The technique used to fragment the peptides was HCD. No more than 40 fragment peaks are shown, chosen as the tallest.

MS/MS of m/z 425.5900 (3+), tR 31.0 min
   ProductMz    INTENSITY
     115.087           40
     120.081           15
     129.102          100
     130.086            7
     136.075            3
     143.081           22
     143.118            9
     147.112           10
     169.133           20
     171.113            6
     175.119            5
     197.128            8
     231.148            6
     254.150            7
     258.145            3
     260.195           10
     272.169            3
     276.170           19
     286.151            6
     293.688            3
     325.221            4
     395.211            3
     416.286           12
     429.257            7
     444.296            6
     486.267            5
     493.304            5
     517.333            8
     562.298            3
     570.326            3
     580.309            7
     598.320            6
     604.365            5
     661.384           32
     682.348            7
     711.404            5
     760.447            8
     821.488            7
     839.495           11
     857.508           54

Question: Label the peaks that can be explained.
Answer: 115.09 -> a2, 120.08 -> imm F, 129.10 -> y1-18, 130.09 -> y1-17, 143.08 -> b2, 147.11 -> y1, 169.13 -> internal PV-28, 197.13 -> internal PV, 254.15 -> internal PVG, 258.15 -> internal TGV, 260.20 -> y2, 276.17 -> internal FK, 325.22 -> internal KPV, 416.29 -> y4, 429.26 -> y9(2+), 493.30 -> y10(2+), 517.33 -> y5, 604.37 -> y6, 661.38 -> y7, 760.45 -> y8, 839.50 -> y9-18, 857.51 -> y9

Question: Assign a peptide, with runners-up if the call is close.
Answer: AAFKPVGSTGVIK (prob. 0.90)

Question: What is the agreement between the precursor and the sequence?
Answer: With a calculated m/z of 425.5871, the error comes to +6.9 ppm.

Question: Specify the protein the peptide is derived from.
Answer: PDZ and LIM domain protein 5 (PDLIM5, Q96HC4), residues 347 to 359.